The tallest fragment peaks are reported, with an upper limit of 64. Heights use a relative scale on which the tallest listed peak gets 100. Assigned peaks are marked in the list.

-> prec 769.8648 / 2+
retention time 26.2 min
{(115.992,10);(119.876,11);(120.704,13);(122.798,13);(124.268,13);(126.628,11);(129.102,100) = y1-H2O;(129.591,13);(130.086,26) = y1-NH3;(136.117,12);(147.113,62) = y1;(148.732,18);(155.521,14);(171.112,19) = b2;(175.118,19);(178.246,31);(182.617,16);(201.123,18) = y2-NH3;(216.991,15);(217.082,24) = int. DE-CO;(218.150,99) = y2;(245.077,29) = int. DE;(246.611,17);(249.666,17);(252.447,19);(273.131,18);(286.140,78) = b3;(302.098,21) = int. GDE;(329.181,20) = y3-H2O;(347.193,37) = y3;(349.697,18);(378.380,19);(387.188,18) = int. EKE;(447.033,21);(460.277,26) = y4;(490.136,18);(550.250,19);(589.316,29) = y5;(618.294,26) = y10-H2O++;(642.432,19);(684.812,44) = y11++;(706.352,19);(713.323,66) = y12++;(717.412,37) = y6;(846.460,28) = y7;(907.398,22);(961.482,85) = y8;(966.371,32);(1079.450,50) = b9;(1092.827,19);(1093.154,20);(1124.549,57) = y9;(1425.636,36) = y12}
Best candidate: IGDEYDEKEIEAK (99%)
Theoretical neutral mass: 1537.7148 Da; Precursor error: +0.2 ppm; Explained intensity: 67%; Bond coverage: 12 of 12; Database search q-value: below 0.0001; Source protein: D-alanine--D-alanine ligase (ddl, A0A2M8TVZ4); Residues: 142-154; Organism: Prevotella intermedia; Observed mass: 1537.715 Da

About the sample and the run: The sample was prepared from Prevotella intermedia ATCC 25611 = DSM 20706. Conditions of this sample: strain: ATCC 25611; medium: brain-heart infusion and tryptic soy broth with hemin, vitamin K and cysteine; time: 24 h growth. Proteolysis: trypsin. Measured on Orbitrap Fusion Lumos.